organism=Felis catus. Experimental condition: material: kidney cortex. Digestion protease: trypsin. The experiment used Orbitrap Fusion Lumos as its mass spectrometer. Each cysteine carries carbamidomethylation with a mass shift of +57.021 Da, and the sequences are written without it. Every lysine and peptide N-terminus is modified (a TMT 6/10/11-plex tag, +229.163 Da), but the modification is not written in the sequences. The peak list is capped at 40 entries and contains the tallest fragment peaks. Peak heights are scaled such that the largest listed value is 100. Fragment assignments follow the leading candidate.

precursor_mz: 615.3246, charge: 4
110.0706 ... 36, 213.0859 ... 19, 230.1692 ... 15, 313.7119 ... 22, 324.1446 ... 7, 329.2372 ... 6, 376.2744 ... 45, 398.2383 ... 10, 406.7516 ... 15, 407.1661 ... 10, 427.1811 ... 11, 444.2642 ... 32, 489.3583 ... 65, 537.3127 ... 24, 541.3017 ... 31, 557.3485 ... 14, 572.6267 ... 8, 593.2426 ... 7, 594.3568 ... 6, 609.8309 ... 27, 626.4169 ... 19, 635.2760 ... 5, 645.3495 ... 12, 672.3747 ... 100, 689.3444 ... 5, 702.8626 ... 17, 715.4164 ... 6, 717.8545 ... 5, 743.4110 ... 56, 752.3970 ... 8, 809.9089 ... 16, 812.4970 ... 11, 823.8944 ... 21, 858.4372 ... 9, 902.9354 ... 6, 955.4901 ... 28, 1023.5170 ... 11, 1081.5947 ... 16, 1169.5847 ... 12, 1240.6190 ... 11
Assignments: 376.2744 is y1; 489.3583 is y2; 626.4169 is y3; 313.7119 is y3(2+); 812.4970 is y4; 406.7516 is y4(2+); 1081.5947 is y7; 541.3017 is y7(2+); 609.8309 is y8(2+); 645.3495 is y9(2+); 702.8626 is y10(2+); 752.3970 is y11(2+); 809.9089 is y12(2+); 858.4372 is y13(2+); 572.6267 is y13(3+); 329.2372 is b1; 444.2642 is b2; 557.3485 is b3; 672.3747 is b4; 743.4110 is b5; 955.4901 is b7; 1169.5847 is b9; 1240.6190 is b10; 689.3444 is b11(2+); 717.8545 is b12(2+); 823.8944 is b14(2+); 398.2383 is y4-NH3(2+); 715.4164 is a5; 213.0859 is internal PD; 324.1446 is internal WH; 407.1661 is internal HGPD; 427.1811 is internal PDVD; 635.2760 is internal PDVDAH; 110.0706 is imm(H); 230.1692 is tag ion
Candidate: VDIDAPDVDAHGPDWHLK, probability 99%
Modifications: only the fixed ones
Calculated monoisotopic mass: 2457.2694 Da
Precursor mass error: -0.1 ppm
Matched intensity: 93%
Bonds covered: 16 of 17
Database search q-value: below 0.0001
Protein match: AHNAK nucleoprotein (AHNAK, A0ABI8ARF9)
Protein's organism: Felis catus
Order not fixed by the main ion series: P13-D14